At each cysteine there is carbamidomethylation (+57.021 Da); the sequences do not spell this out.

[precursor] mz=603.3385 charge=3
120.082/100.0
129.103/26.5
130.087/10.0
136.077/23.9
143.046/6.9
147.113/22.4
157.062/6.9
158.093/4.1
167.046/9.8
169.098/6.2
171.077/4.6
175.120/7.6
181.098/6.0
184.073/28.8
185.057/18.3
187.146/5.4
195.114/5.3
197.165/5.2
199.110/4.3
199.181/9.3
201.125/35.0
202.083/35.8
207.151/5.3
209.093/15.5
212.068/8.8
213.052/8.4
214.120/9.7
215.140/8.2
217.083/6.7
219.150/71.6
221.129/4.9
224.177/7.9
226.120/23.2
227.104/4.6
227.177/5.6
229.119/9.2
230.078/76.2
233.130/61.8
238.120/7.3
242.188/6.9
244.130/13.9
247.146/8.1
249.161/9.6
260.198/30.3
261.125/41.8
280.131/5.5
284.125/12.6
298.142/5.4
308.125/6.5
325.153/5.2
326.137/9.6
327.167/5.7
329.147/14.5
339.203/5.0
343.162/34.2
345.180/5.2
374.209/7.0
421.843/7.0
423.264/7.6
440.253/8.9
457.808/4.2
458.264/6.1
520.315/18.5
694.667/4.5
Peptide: FVNDLLTDKLEPYLK (good, 90%)
Modified residues: none | Chemical formula: C85H134N18O25 | Calculated mass: 1806.9768 Da | Mass error: +9.3 ppm | Share of listed intensity explained: 40% | Cleavages seen: 5 of 14 | Organism: Mytilus galloprovincialis | Neutral mass: 1806.994 Da
Fragment matches:
y1 +K: 147.113
y2 +L: 260.198
y3 +Y: 423.264
y4 +P: 520.315
b2 +FV: 247.146
y1-H2O: 129.103
y1-NH3: 130.087
y2-H2O: 242.188
a2: 219.150
int. TDK-H2O: 327.167
int. VND: 329.147
int. NDL: 343.162
int. TDK: 345.180
int. PYL: 374.209
int. LTDK: 458.264
F immonium: 120.082
Y immonium: 136.077

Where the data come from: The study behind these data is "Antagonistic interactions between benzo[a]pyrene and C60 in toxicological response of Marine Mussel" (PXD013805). Material from Mytilus galloprovincialis was analysed. Conditions of this sample: material: digestive gland. The protein sample was treated with trypsin for digestion. These spectra were measured on LTQ Orbitrap Velos.